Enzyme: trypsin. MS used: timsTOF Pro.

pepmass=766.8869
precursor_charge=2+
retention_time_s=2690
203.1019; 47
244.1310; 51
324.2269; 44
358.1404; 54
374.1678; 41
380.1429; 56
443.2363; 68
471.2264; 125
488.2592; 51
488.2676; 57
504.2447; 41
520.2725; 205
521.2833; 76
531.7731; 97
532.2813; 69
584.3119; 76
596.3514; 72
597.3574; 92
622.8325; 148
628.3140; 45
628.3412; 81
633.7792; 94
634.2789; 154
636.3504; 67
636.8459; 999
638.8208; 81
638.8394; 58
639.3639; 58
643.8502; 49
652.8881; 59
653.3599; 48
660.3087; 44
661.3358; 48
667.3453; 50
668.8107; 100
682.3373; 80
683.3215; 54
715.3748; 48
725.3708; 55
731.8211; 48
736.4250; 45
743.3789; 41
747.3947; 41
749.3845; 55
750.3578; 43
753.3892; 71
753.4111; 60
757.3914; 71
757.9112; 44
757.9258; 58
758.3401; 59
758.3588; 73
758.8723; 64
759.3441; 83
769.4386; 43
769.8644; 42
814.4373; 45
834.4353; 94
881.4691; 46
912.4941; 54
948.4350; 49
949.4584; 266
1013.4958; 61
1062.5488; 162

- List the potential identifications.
    MEPIIN(+0.98)SQVPEFK	0.98

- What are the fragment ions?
  520.2725 → y4
747.3947 → y6
834.4353 → y7
949.4584 → y8
1062.5488 → y9
531.7731 → y9^2
636.8459 → y11^2
358.1404 → b3
471.2264 → b4
584.3119 → b5
1013.4958 → b9
628.3412 → y11-17^2
758.3588 → prec-17^2
324.2269 → internal PII
374.1678 → internal PEF

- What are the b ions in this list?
  b3, b4, b5 and b9.

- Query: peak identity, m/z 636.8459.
  The peak at m/z 636.8459 is y11^2: the last 11 residues (PIINSQVPEFK), charge 2+.

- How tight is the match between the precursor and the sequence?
  Calculated m/z: 766.8869; error: 0.0 ppm.